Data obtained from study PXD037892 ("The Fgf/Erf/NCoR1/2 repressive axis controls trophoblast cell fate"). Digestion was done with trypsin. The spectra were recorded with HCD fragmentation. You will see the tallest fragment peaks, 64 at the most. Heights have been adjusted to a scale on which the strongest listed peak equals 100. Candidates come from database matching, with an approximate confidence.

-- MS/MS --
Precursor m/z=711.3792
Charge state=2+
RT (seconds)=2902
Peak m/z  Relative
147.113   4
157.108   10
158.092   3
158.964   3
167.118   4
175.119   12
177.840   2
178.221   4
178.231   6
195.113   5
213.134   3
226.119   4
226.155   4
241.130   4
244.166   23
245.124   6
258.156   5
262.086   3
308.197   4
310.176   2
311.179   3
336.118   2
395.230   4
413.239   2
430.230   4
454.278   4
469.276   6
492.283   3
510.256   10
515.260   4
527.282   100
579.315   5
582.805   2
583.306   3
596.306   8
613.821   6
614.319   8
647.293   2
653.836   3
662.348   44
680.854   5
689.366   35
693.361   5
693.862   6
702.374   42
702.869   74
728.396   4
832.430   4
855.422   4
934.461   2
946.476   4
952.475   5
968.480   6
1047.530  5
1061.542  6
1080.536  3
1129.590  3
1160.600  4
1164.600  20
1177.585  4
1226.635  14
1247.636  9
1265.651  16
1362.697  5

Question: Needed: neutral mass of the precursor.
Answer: Neutral mass: 1420.744 Da; formula: (m/z − 1.00728) × 2.

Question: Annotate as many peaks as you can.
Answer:
175.119  y1
968.480  y8
1164.600  y10
582.805  y10++
1265.651  y11
258.156  b2
454.278  b4
832.430  b7
946.476  b8
1047.530  b9
1160.600  b10
1247.636  b11
157.108  y1-H2O
158.092  y1-NH3
245.124  y2-NH3
241.130  b2-NH3
515.260  b9-H2O++
702.374  p-H2O++
702.869  p-NH3++

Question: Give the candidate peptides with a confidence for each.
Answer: RTPVSYQNTISR
Match confidence: high, 99%

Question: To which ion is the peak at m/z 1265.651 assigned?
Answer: The peak at m/z 1265.651 comes from y11, that is, the last 11 residues (TPVSYQNTISR), charge 1+.

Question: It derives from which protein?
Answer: Nuclear receptor corepressor 1 (Ncor1, Q60974), residues 1492 to 1503.